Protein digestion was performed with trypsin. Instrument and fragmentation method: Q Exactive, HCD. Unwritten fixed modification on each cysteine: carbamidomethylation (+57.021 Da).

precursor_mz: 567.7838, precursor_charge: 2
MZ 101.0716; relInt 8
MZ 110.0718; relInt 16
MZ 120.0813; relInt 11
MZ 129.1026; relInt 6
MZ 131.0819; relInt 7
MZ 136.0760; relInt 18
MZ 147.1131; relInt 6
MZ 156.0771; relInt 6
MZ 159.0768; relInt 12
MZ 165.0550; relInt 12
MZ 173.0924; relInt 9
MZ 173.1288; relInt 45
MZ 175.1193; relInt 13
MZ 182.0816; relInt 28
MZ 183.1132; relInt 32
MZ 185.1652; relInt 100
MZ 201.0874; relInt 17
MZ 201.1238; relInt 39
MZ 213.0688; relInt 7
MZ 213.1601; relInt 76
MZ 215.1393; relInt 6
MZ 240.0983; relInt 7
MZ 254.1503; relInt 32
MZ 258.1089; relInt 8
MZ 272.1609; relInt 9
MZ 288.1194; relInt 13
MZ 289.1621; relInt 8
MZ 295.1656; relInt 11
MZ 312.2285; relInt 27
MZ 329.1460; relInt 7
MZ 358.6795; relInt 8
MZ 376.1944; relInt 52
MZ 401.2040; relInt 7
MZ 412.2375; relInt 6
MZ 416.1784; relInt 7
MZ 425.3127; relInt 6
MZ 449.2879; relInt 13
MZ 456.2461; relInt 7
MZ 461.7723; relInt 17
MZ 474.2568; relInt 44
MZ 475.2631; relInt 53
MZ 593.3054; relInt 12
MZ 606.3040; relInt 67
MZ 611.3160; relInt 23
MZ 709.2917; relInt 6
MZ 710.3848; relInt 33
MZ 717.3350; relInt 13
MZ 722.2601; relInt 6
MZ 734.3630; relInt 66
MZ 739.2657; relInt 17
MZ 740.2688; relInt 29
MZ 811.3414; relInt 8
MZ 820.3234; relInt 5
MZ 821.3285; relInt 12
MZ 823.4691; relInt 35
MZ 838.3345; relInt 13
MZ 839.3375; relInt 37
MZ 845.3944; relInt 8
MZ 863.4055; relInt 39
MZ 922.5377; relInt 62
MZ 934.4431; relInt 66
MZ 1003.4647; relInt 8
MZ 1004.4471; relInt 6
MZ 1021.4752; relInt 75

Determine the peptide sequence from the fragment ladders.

A neutral mass of 1133.553 Da follows from the precursor at m/z 567.7838 with charge 2+.

y series read C-terminus first; origin at water plus a proton (19.018):
y1 175.1193: +156.1015 = R
y2 289.1621: +114.0428 = N
y3 376.1944: +87.0323 = S
y4 475.2631: +99.0687 = V
y5 606.3040: +131.0409 = M
y6 734.3630: +128.0590 = Q
y7 863.4055: +129.0425 = E
y8 934.4431: +71.0376 = A
y9 1021.4752: +87.0321 = S
Between the last y ion and the whole peptide (MH+): 113.09 = L/I

From a start of one proton (1.007), the b ions read from the N-terminal end:
b2 201.1238: +200.1165 = a gap consistent with L/I + S, or T + V
b3 272.1609: +71.0371 = A
b4 401.2040: +129.0431 = E

The assignment is ISAEQMVSNR, and calculation gives its mass as 1133.550 Da. Telling L from I takes more than these masses.

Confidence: 99%
Fragment matches: 1021.4752 y9, 606.3040 y5, 734.3630 y6, 934.4431 y8, 475.2631 y4, 376.1944 y3, 173.1288 a2, 863.4055 y7, 201.1238 b2, 183.1132 b2-H2O, 254.1503 b3-H2O, 201.0874 internal AE, 717.3350 y6-NH3, 175.1193 y1, 288.1194 internal SAE, 159.0768 internal SA, 272.1609 b3, 173.0924 internal AE-CO, 1003.4647 y9-H2O, 845.3944 y7-H2O, 358.6795 y6-H2O++, 101.0716 Imm-Q, 258.1089 internal EQ, 289.1621 y2, 131.0819 internal SA-CO, 240.0983 internal EQ-H2O, 329.1460 internal AEQ, 416.1784 internal SAEQ, 401.2040 b4, 1004.4471 y9-NH3
Probably mixed in: LVVIVHPTEK/2 at m/z 567.85, with 147.1131 y1, 213.1601 b2, 312.2285 b3, 425.3127 b4, 474.2568 y4, 611.3160 y5, 710.3848 y6, 823.4691 y7, 922.5377 y8